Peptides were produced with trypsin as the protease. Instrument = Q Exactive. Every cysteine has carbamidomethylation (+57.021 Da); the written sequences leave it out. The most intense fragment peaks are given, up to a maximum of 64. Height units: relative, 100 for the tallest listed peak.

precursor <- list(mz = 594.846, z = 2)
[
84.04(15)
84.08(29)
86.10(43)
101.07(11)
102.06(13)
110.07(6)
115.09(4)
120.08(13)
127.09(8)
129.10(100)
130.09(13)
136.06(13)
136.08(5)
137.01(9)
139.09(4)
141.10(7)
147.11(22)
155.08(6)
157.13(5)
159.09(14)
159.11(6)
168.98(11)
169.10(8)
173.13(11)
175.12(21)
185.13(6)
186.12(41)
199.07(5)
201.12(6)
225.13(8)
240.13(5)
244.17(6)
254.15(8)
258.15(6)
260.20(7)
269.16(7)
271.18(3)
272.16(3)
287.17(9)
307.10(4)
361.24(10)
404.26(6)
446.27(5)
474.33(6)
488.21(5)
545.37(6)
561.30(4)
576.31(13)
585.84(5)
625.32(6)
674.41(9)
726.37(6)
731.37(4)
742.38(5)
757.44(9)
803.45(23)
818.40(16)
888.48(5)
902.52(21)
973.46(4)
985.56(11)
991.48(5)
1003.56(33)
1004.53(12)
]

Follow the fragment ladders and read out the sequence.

The precursor m/z of 594.846 at charge 2+ translates to a neutral mass of 1187.677 Da.

With water plus a proton (19.018) as the starting point, the y ladder from the C-terminus reads:
y1 147.11: +128.09 = K
y2 260.20: +113.09 = L/I
y3 361.24: +101.04 = T
y4 474.33: +113.09 = L/I
y5 545.37: +71.04 = A
y6 674.41: +129.04 = E
y7 803.45: +129.04 = E
y8 902.52: +99.07 = V
y9 1003.56: +101.04 = T
From: last y ion; to: whole peptide (MH+); difference: 185.12 = possibly G + K (order not shown)

For the b series, read from the N-terminus and start from a proton (1.007):
b2 186.12: +185.11 = possibly G + K (order not shown)
b3 287.17: +101.05 = T

The steps fix <185.11>TVEEALTLK, where a mass stands for residues that they leave open. Any L could be I.

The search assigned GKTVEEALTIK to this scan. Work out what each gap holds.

185.11 = GK (calculated 185.116)
Whole peptide: calculated 1187.676 Da, measured 1187.677.

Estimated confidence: very strong, 99%
Assignments: [(147.11, "y1 +K"), (260.20, "y2 +I"), (361.24, "y3 +T"), (474.33, "y4 +L"), (545.37, "y5 +A"), (674.41, "y6 +E"), (803.45, "y7 +E"), (902.52, "y8 +V"), (1003.56, "y9 +T"), (186.12, "b2 +GK"), (287.17, "b3 +T"), (258.15, "b5^2+ +VE"), (129.10, "y1-18"), (130.09, "y1-17"), (985.56, "y9-18"), (169.10, "b2-17"), (269.16, "b3-18"), (585.84, "prec-18^2+"), (84.04, "imm(E-18)"), (84.08, "imm(K-17)"), (86.10, "imm(L/I)"), (102.06, "imm(E)")]